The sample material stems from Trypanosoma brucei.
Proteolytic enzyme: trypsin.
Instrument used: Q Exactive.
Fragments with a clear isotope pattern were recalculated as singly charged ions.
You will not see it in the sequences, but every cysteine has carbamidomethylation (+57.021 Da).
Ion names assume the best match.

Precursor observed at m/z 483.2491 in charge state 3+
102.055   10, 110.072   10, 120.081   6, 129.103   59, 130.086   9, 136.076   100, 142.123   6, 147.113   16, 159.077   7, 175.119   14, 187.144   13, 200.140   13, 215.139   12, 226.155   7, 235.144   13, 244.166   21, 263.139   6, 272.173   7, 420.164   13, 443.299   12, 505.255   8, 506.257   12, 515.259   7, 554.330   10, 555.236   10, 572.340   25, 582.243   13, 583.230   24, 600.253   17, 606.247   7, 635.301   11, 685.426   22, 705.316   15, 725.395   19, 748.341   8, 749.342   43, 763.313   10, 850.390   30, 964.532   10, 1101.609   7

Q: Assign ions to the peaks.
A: 147.113 (y1); 244.166 (y2); 443.299 (y4); 572.340 (y5); 685.426 (y6); 600.253 (b5); 763.313 (b6); 129.103 (y1-H2O); 130.086 (y1-NH3); 226.155 (y2-H2O); 554.330 (y5-H2O); 420.164 (b4-NH3); 582.243 (b5-H2O); 583.230 (b5-NH3); 200.140 (internal AK); 102.055 (E immonium); 110.072 (H immonium); 136.076 (Y immonium)

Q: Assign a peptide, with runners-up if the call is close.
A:
* QHGNYYLEAKPK, very strong

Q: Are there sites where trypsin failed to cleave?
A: No, none.